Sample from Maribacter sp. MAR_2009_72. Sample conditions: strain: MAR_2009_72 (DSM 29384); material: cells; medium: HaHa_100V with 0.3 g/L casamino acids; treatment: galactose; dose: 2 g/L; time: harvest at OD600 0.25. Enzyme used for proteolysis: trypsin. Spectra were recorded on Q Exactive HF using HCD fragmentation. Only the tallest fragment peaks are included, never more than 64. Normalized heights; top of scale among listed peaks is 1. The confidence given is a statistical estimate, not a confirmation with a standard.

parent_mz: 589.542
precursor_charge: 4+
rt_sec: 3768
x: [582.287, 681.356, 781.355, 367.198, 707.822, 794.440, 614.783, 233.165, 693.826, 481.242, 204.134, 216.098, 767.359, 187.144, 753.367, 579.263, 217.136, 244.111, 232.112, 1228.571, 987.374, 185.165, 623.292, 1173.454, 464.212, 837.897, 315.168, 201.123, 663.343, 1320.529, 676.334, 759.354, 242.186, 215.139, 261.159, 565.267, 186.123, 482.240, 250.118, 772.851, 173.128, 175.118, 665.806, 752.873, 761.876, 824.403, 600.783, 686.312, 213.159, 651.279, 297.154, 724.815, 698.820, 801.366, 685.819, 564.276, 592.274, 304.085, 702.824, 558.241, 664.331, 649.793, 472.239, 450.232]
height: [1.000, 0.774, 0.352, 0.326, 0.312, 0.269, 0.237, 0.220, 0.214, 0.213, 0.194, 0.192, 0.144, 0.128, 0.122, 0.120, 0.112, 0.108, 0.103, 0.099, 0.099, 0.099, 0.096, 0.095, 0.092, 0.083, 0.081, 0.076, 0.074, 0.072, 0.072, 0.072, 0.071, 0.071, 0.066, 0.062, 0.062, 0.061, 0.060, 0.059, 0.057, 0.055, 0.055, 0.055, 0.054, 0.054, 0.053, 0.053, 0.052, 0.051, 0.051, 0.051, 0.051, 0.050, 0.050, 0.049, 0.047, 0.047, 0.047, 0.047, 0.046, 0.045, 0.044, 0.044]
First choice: IKDDGFTQHDAWFLVTNYGK
Confidence: high, 99%
Modified residues: none | Monoisotopic mass: 2354.1331 Da | Backbone bonds with an ion: 12 of 19 | Neutral mass: 2354.139 Da | Residues whose order the peaks leave open: I1-K2, G5-F6, T7-D10, G19-K20
Interpreted peaks: 204.134 (y2) | 367.198 (y3) | 481.242 (y4) | 582.287 (y5) | 681.356 (y6) | 794.440 (y7) | 242.186 (b2) | 472.239 (b4) | 676.334 (b6) | 579.263 (b10++) | 614.783 (b11++) | 707.822 (b12++) | 781.355 (b13++) | 837.897 (b14++) | 186.123 (y2-H2O) | 464.212 (y4-NH3) | 564.276 (y5-H2O) | 565.267 (y5-NH3) | 663.343 (y6-H2O) | 664.331 (y6-NH3) | 698.820 (b12-H2O++) | 772.851 (b13-NH3++) | 173.128 (int VT-CO) | 185.165 (int LV-CO) | 201.123 (int VT) | 213.159 (int LV) | 216.098 (int TN) | 233.165 (int FL-CO) | 261.159 (int FL) | 297.154 (int VTN-H2O) | 315.168 (int VTN)